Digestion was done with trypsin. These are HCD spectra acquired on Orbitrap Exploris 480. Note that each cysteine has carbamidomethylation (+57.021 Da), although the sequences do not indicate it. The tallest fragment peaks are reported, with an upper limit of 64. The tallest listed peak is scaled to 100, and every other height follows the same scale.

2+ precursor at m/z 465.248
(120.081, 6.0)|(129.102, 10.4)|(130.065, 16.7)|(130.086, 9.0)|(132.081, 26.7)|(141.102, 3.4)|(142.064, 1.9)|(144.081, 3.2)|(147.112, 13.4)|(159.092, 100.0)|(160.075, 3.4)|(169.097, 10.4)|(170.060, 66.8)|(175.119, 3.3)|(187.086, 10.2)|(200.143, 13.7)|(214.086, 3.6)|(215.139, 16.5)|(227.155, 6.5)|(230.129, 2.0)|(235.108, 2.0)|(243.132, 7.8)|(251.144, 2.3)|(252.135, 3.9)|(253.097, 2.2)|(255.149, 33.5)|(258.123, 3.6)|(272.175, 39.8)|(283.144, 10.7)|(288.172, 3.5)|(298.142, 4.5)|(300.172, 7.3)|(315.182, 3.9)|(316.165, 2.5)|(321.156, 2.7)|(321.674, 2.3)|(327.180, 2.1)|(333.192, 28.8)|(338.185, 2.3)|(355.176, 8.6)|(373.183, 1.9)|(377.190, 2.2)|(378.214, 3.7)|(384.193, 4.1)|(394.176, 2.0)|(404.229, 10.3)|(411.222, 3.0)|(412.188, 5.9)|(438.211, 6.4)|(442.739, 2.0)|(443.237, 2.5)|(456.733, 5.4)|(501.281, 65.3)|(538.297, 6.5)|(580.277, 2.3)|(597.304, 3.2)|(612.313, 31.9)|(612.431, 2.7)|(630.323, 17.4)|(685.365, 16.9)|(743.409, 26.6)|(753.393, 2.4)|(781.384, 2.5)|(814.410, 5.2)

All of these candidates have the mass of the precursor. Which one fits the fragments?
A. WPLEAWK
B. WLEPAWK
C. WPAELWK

The answer is B, WLEPAWK.

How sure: near certain, 99%
Peak labels: y1-H2O+ at 129.102 | y1-NH3+ at 130.086 | PA-CO internal at 141.102 | y1+ at 147.112 | imm(W) at 159.092 | PA internal at 169.097 | LE-CO internal at 215.139 | AW-CO internal at 230.129 | LE internal at 243.132 | y4++ at 251.144 | AW internal at 258.123 | a2+ at 272.175 | EPA internal at 298.142 | b2+ at 300.172 | y2-H2O+ at 315.182 | y2-NH3+ at 316.165 | y2+ at 333.192 | PAW internal at 355.176 | y3+ at 404.229 | LEPA internal at 411.222 | prec-NH3++ at 456.733 | y4+ at 501.281 | b5+ at 597.304 | y5-H2O+ at 612.313 | y5+ at 630.323 | y6+ at 743.409